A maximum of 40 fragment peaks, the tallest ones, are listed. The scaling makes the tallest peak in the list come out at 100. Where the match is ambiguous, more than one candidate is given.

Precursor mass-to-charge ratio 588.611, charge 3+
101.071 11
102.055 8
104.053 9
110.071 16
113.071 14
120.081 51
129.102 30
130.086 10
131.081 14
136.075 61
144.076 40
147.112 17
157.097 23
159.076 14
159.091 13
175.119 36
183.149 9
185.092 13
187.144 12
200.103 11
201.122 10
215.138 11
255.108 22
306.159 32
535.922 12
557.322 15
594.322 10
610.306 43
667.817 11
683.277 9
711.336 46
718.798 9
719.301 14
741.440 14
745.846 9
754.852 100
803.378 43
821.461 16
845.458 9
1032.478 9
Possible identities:
1. GTPSSDAVSRLEEEMR	90%
Modifications: none
Elemental formula: C70H118N22O29S
Backbone bonds with an ion: 7 of 15
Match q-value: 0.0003
Protein match: Coronin-1A (CORO1A, P31146)
Species: Homo sapiens
Observed mass: 1762.811 Da
Residues whose order the peaks leave open: G1-T2, A7-E14
Annotated peaks:
754.85	y(13)^2
711.34	y(12)^2
610.31	y(10)^2
803.38	y(14)^2
175.12	y(1)
306.16	y(2)
157.10	internal PS-CO
159.08	b(2)
131.08	a(2)
185.09	internal PS
535.92	y(14)^3
667.82	y(11)^2
1032.48	y(8)-NH3
104.05	imm(M)
745.85	y(13)-H2O^2
102.06	imm(E)

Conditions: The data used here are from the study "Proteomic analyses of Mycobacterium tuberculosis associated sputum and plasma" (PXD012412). Organisms in this study: Mycobacterium tuberculosis and Homo sapiens. Sample conditions: extract: FASP tryptic digest. Digestion was done with trypsin. The measurements used Q Exactive as the mass spectrometer and HCD for fragmentation.